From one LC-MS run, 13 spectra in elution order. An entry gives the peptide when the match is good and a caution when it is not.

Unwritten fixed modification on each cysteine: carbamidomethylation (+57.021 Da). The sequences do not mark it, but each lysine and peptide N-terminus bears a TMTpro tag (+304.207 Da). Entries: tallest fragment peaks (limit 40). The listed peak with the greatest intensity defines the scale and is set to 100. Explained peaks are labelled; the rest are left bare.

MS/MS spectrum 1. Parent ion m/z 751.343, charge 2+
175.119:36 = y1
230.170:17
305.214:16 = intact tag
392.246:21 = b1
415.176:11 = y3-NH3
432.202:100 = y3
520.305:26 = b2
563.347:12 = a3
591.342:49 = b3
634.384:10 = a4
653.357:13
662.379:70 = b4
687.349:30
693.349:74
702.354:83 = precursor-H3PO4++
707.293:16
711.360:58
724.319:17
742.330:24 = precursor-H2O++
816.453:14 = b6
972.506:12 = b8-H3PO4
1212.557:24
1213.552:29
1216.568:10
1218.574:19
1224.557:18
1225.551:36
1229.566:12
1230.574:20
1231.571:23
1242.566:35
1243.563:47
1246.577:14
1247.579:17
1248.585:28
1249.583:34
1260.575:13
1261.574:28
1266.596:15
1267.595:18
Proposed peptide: SQAAPGSS[+79.9663]PCR - probable; SQAAPGS[+79.9663]SPCR - unlikely
Precursor neutral mass: 1500.671 Da

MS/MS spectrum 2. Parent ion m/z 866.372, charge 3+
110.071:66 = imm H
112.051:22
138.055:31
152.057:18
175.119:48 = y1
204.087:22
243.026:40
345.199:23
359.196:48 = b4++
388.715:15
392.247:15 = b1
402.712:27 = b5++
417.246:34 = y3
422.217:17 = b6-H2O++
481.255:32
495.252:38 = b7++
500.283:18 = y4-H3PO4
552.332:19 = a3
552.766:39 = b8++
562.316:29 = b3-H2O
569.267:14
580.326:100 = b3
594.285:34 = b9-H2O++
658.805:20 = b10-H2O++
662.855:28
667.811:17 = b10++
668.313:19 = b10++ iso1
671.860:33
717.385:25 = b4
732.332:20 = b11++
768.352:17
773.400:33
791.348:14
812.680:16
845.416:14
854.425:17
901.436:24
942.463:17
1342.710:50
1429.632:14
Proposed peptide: STSHSGQDTEEAGSSM[+15.9949]ST[+79.9663]LER - likely; STSHSGQDTEEAGS[+79.9663]SM[+15.9949]STLER - unlikely; STSHSGQDTEEAGSS[+79.9663]M[+15.9949]STLER - unlikely; STSHSGQDTEEAGSSM[+15.9949]S[+79.9663]TLER - unlikely
Precursor neutral mass: 2596.094 Da

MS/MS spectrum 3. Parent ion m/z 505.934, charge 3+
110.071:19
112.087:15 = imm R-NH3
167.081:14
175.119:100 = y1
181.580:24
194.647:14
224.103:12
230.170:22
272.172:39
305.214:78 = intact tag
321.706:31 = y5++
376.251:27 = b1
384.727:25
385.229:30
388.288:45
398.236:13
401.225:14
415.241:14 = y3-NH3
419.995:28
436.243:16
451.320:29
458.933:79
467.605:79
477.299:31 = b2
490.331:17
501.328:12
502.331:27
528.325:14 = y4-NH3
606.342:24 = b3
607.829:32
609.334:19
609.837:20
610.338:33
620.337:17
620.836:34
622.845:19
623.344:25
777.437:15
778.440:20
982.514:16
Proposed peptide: ATETS[+79.9663]PLTRR - likely; ATET[+79.9663]SPLTRR - unlikely
Precursor neutral mass: 1514.780 Da

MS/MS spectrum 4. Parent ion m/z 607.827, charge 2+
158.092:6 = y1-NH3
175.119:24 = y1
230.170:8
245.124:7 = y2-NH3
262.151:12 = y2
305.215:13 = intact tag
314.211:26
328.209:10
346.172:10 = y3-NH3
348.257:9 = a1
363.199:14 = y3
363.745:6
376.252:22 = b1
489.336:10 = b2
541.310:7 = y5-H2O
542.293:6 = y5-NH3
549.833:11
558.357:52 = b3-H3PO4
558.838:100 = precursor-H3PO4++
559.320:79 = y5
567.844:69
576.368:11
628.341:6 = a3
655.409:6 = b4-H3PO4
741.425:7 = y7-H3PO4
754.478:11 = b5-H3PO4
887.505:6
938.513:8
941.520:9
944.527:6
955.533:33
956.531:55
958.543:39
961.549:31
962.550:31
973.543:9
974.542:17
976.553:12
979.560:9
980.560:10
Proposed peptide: ALS[+79.9663]PVTSR - confident
Precursor neutral mass: 1213.639 Da

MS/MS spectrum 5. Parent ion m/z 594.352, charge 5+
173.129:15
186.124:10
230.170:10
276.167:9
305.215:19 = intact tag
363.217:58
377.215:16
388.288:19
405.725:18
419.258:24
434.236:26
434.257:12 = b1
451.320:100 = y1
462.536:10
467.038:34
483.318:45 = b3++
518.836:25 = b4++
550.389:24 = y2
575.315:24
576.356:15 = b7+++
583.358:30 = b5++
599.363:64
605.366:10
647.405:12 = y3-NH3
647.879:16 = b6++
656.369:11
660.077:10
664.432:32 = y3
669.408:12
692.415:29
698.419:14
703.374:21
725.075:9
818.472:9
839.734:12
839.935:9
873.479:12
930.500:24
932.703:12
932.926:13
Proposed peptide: EVKAEEKS[+79.9663]PISINVK - possible; EVKAEEKSPIS[+79.9663]INVK - possible
Precursor neutral mass: 2966.724 Da

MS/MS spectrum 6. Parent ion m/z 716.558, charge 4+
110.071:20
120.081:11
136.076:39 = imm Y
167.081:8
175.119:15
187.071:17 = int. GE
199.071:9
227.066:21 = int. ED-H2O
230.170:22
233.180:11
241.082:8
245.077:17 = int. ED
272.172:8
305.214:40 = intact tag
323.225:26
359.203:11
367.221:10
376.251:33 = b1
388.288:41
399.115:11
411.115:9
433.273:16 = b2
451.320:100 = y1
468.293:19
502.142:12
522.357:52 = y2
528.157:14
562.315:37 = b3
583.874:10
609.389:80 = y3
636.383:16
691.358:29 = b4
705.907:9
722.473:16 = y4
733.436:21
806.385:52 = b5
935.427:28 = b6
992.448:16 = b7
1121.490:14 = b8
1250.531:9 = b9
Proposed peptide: AGEEDEGEEDS[+79.9663]DSDYEISAK - possible; AGEEDEGEEDSDS[+79.9663]DYEISAK - possible; AGEEDEGEEDSDSDY[+79.9663]EISAK - unlikely
Precursor neutral mass: 2862.203 Da

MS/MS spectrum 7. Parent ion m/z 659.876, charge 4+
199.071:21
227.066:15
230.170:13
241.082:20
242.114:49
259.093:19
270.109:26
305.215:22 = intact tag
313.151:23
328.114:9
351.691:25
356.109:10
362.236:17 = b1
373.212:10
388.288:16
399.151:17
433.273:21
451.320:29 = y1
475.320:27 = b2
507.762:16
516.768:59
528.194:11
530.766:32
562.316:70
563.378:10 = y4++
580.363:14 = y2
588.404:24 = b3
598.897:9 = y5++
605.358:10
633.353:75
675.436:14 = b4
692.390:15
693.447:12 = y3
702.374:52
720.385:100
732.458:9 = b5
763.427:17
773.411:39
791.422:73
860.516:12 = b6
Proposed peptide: GLLSGQTS[+79.9663]PTNAKLEK - likely; GLLSGQT[+79.9663]SPTNAKLEK - unlikely; GLLSGQTSPT[+79.9663]NAKLEK - unlikely
Precursor neutral mass: 2635.475 Da

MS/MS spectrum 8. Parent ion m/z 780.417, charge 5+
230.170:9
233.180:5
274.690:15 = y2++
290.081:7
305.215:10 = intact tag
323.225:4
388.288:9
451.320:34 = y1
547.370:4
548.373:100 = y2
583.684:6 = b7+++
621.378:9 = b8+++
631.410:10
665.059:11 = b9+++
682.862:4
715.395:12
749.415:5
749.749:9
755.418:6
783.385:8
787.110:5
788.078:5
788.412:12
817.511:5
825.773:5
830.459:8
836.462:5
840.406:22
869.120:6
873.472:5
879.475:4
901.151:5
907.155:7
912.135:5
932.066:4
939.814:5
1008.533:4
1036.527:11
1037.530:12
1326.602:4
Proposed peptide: KSFSKEELMSSDLEETAGS[+79.9663]TSIPK - unlikely; KSFSKEELMSSDLEETAGSTS[+79.9663]IPK - unlikely; KSFSKEELMSSDLEETAGST[+79.9663]SIPK - unlikely; KSFSKEELMSSDLEET[+79.9663]AGSTSIPK - unlikely
Precursor neutral mass: 3897.049 Da

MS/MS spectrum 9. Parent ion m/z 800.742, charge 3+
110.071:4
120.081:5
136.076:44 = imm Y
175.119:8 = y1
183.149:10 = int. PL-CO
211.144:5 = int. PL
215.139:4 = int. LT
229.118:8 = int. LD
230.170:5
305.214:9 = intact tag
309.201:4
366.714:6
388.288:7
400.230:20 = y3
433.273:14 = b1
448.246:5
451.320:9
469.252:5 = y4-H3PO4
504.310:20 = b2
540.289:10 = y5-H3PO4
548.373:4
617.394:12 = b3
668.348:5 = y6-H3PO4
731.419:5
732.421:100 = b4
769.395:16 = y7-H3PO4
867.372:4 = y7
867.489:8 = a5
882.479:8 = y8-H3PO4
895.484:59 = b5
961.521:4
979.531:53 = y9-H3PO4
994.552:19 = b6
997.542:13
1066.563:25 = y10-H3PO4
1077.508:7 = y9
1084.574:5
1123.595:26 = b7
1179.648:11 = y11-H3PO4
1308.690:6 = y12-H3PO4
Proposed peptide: QALDYVELSPLTQAS[+79.9663]PQR - confident
Precursor neutral mass: 2399.204 Da

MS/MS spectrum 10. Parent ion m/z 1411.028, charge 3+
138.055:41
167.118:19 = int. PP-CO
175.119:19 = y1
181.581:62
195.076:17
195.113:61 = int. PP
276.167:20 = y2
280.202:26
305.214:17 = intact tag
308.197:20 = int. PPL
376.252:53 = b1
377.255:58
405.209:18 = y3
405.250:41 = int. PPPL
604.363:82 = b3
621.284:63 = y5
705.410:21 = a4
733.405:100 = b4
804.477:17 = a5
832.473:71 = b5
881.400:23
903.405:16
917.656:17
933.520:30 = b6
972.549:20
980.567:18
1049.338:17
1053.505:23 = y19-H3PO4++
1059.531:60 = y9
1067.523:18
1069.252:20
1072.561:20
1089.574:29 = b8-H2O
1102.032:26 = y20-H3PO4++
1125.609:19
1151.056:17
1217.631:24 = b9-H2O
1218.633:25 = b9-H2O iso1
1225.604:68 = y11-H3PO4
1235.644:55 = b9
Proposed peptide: ALDEVTSSQPPPLPPPPPPAQETQEPS[+79.9663]PILDSEETR - probable
Precursor neutral mass: 4230.062 Da

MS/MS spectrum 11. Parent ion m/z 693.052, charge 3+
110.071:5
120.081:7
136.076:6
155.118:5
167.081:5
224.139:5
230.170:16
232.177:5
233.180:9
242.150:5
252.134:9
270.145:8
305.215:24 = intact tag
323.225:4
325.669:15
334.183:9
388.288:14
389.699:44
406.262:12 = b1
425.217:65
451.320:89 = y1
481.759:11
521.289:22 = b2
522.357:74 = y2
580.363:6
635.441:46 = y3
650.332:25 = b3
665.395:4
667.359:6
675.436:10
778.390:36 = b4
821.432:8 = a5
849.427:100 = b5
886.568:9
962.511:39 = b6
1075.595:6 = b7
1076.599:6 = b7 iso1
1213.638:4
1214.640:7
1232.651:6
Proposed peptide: TDEQALLS[+79.9663]SILAK - possible; TDEQALLSS[+79.9663]ILAK - possible
Precursor neutral mass: 2076.134 Da

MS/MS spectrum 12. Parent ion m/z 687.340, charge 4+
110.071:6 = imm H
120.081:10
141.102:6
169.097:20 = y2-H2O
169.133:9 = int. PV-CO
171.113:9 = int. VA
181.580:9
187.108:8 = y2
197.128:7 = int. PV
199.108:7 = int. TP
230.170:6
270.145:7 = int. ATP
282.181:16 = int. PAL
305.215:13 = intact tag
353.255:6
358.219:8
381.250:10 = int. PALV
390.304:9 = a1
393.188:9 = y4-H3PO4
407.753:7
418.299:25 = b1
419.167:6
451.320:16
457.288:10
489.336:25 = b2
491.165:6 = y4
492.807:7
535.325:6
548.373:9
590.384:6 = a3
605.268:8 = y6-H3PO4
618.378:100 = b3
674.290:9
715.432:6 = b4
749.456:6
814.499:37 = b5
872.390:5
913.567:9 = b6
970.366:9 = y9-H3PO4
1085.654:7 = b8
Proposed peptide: LAEPVVATPALVAAAPTS[+79.9663]PDHS[+79.9663]PA - likely; LAEPVVATPALVAAAPT[+79.9663]SPDHS[+79.9663]PA - unlikely
Precursor neutral mass: 2745.331 Da

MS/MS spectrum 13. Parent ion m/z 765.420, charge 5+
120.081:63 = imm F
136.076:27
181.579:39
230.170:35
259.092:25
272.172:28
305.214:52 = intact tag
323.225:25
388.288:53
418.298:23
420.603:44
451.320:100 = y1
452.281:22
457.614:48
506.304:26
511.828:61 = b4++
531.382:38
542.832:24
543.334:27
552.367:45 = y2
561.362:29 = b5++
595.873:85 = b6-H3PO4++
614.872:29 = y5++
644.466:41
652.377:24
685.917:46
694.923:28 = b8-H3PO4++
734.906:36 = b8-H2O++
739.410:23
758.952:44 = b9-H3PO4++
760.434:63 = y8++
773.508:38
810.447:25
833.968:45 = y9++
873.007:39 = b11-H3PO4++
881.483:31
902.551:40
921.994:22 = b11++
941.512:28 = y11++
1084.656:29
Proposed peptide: KLGDVS[+79.9663]PTQIDVSQFGSFKEDTK - confident
Precursor neutral mass: 3822.064 Da

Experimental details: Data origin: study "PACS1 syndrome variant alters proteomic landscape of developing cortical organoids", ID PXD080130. Sample species: Homo sapiens. Sample conditions: material: cortical organoids. Cleavage enzyme: trypsin. Mass spectrometer: Orbitrap Fusion Lumos. Fragmentation method: HCD.